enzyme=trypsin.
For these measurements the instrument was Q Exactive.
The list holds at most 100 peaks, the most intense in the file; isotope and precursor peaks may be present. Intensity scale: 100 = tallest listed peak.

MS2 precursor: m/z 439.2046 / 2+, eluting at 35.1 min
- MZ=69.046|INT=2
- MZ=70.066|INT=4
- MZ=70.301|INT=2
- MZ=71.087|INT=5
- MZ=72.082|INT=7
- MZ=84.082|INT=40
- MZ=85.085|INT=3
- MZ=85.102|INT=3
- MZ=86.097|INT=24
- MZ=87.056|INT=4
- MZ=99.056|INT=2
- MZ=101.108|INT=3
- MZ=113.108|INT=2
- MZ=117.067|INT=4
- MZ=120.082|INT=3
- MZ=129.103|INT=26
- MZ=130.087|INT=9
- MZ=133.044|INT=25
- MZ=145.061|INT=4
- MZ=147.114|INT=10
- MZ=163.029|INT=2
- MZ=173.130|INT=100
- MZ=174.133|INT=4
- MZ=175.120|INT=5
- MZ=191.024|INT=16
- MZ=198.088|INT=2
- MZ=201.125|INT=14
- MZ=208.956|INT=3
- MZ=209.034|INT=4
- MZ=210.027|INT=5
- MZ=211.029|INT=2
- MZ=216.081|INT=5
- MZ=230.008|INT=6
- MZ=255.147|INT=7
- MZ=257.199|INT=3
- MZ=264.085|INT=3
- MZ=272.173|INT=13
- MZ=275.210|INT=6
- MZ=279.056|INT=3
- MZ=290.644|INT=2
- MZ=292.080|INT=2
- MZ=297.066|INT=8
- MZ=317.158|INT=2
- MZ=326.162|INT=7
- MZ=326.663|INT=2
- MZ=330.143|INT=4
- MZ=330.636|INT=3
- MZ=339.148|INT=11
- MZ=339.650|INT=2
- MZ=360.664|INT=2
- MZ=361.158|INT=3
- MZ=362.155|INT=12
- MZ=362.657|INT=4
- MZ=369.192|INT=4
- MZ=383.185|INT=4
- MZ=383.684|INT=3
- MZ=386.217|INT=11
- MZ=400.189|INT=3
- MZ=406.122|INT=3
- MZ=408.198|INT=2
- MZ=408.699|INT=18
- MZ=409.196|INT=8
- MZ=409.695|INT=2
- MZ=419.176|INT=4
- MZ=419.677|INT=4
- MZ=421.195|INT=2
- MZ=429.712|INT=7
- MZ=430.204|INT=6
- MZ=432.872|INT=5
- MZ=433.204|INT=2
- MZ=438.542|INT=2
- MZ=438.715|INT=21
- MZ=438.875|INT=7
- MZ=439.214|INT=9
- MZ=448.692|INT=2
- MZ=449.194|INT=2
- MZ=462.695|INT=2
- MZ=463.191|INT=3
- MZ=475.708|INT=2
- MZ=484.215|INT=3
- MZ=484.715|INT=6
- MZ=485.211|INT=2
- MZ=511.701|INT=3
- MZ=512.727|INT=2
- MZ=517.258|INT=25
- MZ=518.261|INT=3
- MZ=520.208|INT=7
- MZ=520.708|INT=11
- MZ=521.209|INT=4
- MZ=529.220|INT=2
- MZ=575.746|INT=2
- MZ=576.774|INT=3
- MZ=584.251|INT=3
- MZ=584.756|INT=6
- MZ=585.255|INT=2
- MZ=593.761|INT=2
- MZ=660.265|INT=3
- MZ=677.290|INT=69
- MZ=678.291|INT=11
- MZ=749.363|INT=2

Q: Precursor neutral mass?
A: M = (m/z − 1.00728) × 2 = 876.395 Da.

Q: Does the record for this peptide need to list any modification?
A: Yes. What should be reported: carbamidomethylation on C3.

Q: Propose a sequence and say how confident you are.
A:
  SLC(cam)MNPR (prob. 0.99)

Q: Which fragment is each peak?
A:
immonium P	70.066
immonium L/I	86.097
immonium N	87.056
immonium C(cam)	133.044
a2	173.130
a2 isotope	174.133
y1	175.120
b2	201.125
y2-NH3	255.147
internal-C(cam)M-CO	264.085
y2	272.173
internal-C(cam)M	292.080
y5-NH3^2	330.636
y5^2	339.148
y5^2 isotope	339.650
b3	361.158
y3-NH3	369.192
y3	386.217
internal-C(cam)MN	406.122
prec-H2O^2	430.204
y4	517.258
y4 isotope	518.261
y5-NH3	660.265
y5	677.290
y5 isotope	678.291

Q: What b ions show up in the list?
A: b2 and b3.

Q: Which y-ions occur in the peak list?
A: y1, y2, y3, y4 and y5.